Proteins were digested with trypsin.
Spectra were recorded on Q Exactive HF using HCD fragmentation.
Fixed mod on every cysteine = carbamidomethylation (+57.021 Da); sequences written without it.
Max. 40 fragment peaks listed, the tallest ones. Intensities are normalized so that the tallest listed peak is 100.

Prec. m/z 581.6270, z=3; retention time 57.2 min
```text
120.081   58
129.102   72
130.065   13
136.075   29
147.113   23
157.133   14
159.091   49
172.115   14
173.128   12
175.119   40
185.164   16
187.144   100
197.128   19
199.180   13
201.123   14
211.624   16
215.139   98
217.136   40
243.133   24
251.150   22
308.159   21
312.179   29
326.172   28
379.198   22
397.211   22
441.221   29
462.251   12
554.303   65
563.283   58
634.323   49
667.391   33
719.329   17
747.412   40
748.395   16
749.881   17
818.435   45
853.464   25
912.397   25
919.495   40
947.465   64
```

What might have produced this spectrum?
MIKEQMEWLIEHR - 0.99

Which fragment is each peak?
W immonium: 159.091
y1: 175.119
a2: 217.136
y2: 312.179
y3: 441.221
y4: 554.303
y5: 667.391
y11^2+: 749.881
y6: 853.464

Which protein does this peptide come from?
Cullin-5 (Cul5, Q9D5V5), residues 752 to 764.

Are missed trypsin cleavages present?
1, after K3.